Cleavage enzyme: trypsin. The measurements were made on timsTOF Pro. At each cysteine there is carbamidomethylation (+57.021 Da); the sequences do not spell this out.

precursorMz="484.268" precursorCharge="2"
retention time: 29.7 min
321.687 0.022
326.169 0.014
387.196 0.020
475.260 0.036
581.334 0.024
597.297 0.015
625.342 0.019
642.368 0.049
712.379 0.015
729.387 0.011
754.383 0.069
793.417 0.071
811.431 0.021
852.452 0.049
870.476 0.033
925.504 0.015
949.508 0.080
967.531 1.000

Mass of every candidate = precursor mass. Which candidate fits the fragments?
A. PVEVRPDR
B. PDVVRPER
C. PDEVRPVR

A fits best. Compare the matched b and y ions: 7 for A, 2 for B and 3 for C.

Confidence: very high
Fragment assignments:
- y(5)(2+), 321.687
- b(3), 326.169
- y(3), 387.196
- parent-18(2+), 475.260
- b(5), 581.334
- y(5)-17, 625.342
- y(5), 642.368
- y(6)-17, 754.383
- b(7), 793.417
- y(7)-18, 852.452
- y(7), 870.476
- parent, 967.531